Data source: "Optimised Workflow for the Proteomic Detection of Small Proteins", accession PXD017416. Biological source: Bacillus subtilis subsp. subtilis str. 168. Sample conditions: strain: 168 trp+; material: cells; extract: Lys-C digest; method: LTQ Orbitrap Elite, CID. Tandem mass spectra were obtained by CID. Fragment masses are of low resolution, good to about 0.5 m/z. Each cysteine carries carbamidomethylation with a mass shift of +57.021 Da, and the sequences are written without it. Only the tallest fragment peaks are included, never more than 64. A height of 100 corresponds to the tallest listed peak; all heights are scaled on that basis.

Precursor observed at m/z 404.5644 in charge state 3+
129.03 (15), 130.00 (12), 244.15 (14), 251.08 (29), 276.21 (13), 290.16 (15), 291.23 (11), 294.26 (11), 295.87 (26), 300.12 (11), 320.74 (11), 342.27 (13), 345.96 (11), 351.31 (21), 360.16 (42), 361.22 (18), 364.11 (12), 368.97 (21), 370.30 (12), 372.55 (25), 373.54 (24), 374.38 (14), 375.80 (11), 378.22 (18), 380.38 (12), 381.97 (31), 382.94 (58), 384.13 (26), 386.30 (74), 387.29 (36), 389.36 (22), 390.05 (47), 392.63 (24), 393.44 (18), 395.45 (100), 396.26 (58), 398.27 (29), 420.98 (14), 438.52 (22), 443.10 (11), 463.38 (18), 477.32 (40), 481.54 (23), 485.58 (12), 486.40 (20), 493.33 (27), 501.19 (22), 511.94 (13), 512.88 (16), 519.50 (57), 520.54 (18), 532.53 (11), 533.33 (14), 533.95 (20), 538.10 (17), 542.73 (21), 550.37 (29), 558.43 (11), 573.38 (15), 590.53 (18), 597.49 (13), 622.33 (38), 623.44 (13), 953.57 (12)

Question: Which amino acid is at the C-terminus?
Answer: K, lysine.

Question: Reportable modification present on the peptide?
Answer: Negative.

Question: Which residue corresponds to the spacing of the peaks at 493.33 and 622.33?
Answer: For a gap of 129.00, the match is glutamate (E), with residue mass 129.04.

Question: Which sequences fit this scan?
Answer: HLIEEAFKPK
Confidence: 0.99

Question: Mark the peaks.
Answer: y2 = 244.15, y4 = 519.50, y5 = 590.53, y5++ = 295.87, y6++ = 360.16, y8++ = 481.54, y9++ = 538.10, b2 = 251.08, b3 = 364.11, b4 = 493.33, b5 = 622.33, b7++ = 420.98, b9++ = 533.33, y4 M+1 = 520.54, b5 M+1 = 623.44